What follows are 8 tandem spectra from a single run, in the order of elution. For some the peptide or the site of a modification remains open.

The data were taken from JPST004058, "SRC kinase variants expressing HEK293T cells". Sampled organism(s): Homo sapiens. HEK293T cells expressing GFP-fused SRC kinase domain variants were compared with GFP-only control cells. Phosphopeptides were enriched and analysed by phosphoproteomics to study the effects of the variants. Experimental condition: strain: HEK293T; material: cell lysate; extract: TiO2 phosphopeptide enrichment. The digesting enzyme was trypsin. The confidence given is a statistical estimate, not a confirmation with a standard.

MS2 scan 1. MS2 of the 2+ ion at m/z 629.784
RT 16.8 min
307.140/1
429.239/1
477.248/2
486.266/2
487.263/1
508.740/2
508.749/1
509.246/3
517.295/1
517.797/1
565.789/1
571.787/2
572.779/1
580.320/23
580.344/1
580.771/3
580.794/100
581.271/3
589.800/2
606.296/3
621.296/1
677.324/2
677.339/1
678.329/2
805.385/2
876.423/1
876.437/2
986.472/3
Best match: S(+79.97)FSSQRPVDR, probability 0.60 or SFS(+79.97)SQRPVDR, probability 0.20 or SFSS(+79.97)QRPVDR, probability 0.05
Peaks accounted for (best match): [(429.24, "y7^2"), (486.27, "y4"), (580.79, "prec-H3PO4^2"), (986.47, "b9-H3PO4")]

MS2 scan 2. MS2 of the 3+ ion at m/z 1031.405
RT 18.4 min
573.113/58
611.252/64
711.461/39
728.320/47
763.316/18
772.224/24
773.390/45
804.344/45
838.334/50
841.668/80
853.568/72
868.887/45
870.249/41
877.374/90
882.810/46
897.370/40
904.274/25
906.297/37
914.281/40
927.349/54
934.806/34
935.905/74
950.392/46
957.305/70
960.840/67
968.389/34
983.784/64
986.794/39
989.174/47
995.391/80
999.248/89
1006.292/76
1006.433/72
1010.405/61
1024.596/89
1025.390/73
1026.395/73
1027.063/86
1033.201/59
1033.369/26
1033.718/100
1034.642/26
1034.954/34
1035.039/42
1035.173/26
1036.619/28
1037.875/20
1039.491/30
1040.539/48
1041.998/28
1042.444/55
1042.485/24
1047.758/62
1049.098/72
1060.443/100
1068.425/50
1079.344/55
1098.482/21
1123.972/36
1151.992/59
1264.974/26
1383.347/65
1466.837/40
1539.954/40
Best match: SGGNSY(+79.97)GSGGASYNPGSHGGYGGGSGGGSSYQGK, probability 0.55 or anything else, probability 0.45
Peaks accounted for: [(772.22, "b8-H2O"), (877.37, "y20^2"), (904.27, "b10"), (957.31, "b11-H2O"), (1025.39, "prec-H2O^3"), (1026.40, "b22^2"), (1098.48, "y13"), (1151.99, "y26^2")]

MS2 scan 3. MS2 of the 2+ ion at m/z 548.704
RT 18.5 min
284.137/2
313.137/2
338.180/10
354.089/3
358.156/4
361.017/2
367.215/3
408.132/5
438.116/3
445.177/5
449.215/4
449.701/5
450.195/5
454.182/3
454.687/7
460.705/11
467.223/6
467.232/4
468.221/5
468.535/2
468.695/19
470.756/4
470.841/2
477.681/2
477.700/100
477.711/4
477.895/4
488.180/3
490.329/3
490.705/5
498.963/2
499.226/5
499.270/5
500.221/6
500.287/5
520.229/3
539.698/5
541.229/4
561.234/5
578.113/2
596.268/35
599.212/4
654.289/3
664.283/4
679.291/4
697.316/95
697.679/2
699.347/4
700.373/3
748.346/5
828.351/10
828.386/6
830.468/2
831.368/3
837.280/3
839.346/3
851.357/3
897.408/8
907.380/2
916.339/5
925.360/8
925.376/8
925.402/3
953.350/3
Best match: TS(+79.97)MTEEYR, probability 0.55 or T(+79.97)SMTEEYR, probability 0.45
Peaks accounted for (best match): [(338.18, "y2"), (449.22, "y3-H2O"), (450.20, "y3-NH3"), (467.22, "y3"), (539.70, "prec-H2O^2"), (596.27, "y4"), (679.29, "y5-H2O"), (697.32, "y5"), (828.35, "y6")]

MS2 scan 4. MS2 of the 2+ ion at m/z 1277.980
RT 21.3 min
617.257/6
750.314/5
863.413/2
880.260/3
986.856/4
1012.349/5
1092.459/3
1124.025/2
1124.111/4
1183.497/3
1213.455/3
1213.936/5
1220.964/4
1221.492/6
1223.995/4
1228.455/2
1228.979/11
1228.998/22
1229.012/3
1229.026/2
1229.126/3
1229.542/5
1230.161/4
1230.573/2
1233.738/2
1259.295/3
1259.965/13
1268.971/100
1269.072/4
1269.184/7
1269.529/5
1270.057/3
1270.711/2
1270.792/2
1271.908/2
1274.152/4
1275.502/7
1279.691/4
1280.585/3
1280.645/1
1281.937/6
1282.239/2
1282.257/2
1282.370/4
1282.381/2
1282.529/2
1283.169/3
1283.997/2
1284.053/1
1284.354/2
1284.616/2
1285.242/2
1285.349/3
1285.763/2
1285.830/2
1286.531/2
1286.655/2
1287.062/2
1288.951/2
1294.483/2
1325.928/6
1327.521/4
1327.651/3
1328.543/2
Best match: ERDSELS(+79.97)DTDSGC(+57.02)C(+57.02)LGQSESDK, probability 0.65 or ERDS(+79.97)ELSDTDSGC(+57.02)C(+57.02)LGQSESDK, probability 0.10 or ERDSELSDT(+79.97)DSGC(+57.02)C(+57.02)LGQSESDK, probability 0.10
Peaks accounted for (best match): [(617.26, "b5"), (750.31, "y7"), (863.41, "y8"), (986.86, "b17-H2O^2"), (1012.35, "b8"), (1213.46, "y21^2"), (1228.46, "b10"), (1229.00, "prec-H3PO4^2"), (1268.97, "prec-H2O^2"), (1327.52, "y12")]

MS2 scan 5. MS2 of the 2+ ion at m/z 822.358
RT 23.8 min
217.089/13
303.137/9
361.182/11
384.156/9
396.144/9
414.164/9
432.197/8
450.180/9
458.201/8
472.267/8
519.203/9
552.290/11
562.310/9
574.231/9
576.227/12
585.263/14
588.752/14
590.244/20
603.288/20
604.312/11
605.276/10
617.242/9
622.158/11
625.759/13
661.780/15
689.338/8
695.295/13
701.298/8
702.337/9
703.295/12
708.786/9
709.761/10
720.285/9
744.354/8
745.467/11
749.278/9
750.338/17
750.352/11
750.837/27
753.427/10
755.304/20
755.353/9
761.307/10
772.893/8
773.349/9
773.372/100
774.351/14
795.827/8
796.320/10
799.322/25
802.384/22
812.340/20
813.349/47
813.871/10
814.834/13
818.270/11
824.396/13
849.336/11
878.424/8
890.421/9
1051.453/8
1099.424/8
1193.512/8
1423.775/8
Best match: KDSSGSIS(+79.97)EQLPC(+57.02)R, probability 0.40 or KDSS(+79.97)GSISEQLPC(+57.02)R, probability 0.20 or KDSSGS(+79.97)ISEQLPC(+57.02)R, probability 0.15 or KDS(+79.97)SGSISEQLPC(+57.02)R, probability 0.15
Peaks accounted for (best match): [(432.20, "y3"), (585.26, "y9^2"), (744.35, "b8-H3PO4"), (773.37, "prec-H3PO4^2"), (802.38, "y6"), (813.35, "prec-H2O^2"), (1099.42, "b10")]

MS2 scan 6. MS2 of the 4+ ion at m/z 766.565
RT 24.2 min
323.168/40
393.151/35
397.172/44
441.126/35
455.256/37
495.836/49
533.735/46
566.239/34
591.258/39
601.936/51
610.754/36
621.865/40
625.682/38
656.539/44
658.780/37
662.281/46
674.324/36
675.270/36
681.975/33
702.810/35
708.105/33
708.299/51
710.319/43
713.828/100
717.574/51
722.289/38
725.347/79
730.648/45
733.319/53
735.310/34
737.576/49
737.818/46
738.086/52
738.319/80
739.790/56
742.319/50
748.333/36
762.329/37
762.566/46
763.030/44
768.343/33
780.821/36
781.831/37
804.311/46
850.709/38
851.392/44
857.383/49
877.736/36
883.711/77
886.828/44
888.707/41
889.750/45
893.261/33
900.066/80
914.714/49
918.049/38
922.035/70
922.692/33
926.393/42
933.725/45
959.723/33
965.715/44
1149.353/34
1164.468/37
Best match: VAEPGAEATSS(+79.97)TGEES(+79.97)GSEHPPAVPMHNK, probability 0.10 or VAEPGAEATS(+79.97)STGEES(+79.97)GSEHPPAVPMHNK, probability 0.10 or VAEPGAEATS(+79.97)S(+79.97)TGEESGSEHPPAVPMHNK, probability 0.10 or anything else, probability 0.70
Peaks accounted for (best match): [(566.24, "y15^3"), (725.35, "b8"), (922.04, "y26^3")]

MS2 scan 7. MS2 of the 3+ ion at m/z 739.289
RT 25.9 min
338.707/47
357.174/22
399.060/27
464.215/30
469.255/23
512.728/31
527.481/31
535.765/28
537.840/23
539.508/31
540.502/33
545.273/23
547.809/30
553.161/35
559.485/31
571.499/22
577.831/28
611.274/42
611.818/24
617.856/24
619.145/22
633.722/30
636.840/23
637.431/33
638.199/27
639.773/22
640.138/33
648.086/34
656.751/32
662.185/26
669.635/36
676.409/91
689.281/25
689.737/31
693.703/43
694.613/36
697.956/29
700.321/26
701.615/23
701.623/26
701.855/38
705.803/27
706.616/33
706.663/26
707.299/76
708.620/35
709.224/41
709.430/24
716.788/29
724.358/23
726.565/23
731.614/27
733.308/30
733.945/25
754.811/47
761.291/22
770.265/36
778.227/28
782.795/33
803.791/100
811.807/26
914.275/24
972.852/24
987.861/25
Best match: AHEEQDEES(+79.97)QDNLFSSDR, probability 0.90
Mods: phosphorylation on S9
Peaks accounted for: [(464.22, "y4"), (611.27, "y5"), (689.28, "y11^2"), (689.74, "b11^2"), (706.62, "prec-H3PO4^3"), (724.36, "y6")]

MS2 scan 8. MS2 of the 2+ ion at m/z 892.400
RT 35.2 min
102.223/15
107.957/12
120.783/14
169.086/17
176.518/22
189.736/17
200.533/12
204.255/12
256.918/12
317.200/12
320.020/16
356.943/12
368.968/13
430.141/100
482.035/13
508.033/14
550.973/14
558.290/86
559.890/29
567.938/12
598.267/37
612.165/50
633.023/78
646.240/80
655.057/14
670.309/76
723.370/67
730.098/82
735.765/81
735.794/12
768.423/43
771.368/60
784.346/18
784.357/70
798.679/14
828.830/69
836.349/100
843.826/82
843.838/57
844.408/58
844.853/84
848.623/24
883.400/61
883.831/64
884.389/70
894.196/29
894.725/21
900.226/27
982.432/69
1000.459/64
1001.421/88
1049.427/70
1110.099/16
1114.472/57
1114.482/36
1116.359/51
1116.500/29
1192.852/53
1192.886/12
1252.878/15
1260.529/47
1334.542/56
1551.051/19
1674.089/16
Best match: SVY(+79.97)QLLSENPPDGER, probability 0.55 or anything else, probability 0.45
Peaks accounted for: [(430.14, "b3"), (670.31, "y6"), (784.36, "b6"), (883.40, "prec-H2O^2"), (982.43, "b8-H2O"), (1114.48, "b9")]